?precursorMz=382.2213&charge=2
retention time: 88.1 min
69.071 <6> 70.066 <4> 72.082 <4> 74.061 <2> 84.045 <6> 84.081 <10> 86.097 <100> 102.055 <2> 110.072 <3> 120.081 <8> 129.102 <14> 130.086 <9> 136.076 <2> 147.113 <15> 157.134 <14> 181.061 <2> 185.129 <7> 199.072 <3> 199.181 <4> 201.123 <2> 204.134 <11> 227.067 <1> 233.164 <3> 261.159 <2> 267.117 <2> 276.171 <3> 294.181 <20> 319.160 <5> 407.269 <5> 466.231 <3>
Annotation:
147.11	y1
204.13	y2
319.16	y3
466.23	y4
185.13	b2
129.10	y1-H2O
130.09	y1-NH3
157.13	a2
233.16	LF-CO internal
261.16	LF internal
84.08	imm K-NH3
86.10	imm L/I
120.08	imm F
Putative peptide: IALFDGK
Confidence in the match: near certain, 98%
Modifications: none
Molecular formula: C36H58N8O10
Explained intensity: 74%
Backbone bonds with an ion: 5 of 6
Taxon: Helicobacter pylori
Order taken from the database: I1-A2

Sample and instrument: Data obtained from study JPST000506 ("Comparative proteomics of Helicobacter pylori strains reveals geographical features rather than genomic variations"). Experimental condition: organism: Helicobacter pylori. Proteins were cut into peptides with trypsin.